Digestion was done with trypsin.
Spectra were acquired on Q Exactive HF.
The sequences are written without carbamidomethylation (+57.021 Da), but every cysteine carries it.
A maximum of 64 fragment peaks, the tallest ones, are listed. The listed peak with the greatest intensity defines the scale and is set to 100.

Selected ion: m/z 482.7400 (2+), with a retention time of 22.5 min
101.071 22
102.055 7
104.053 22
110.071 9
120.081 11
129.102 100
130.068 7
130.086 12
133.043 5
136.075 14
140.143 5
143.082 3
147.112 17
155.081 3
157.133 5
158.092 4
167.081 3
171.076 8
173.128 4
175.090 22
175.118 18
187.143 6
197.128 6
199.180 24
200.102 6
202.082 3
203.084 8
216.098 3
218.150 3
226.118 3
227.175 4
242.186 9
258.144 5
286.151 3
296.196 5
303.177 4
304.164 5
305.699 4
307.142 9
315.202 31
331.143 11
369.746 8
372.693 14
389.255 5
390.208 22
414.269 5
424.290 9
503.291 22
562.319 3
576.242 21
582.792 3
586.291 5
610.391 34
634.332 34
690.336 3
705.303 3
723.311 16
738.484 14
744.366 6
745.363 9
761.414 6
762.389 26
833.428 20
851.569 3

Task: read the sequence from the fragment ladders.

The neutral mass of the precursor (m/z 482.7400, 2+) is 963.465 Da.

The y ladder begins at 19.018 (water plus a proton) and is read from the C-terminus:
y1 175.118: +156.100 = R
y2 303.177: +128.059 = Q
y3 390.208: +87.031 = S
y4 503.291: +113.083 = L/I
y5 634.332: +131.041 = M
y6 762.389: +128.057 = Q
y7 833.428: +71.039 = A
Difference between MH+ and the last y ion: 131.04 = M

Series: b; read from: N-terminus; start: a proton (1.007):
b2 203.084: +202.077 = a gap that fits A + M, or D + S, or T + T (order open)
b3 331.143: +128.059 = Q

The peptide matched here is MAQMLSQR; its mass is calculated as 963.463 Da. Caveat: nothing in these steps tells L from I.

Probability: 99%
Fragment annotation:
101.07 → immonium Q
104.05 → immonium M
158.09 → y1-NH3+
175.09 → a2+
175.12 → y1+
203.08 → b2+
286.15 → y2-NH3+
303.18 → y2+
331.14 → b3+
372.69 → y6-H2O++
390.21 → y3+
503.29 → y4+
634.33 → y5+
745.36 → y6-NH3+
762.39 → y6+
833.43 → y7+
Probable second peptide in the scan: IIKPVVPAK [z=2] - y1+ 147.11, y2+ 218.15, b2+ 227.18, y3+ 315.20, y4+ 414.27, y6+ 610.39, y7+ 738.48, y8+ 851.57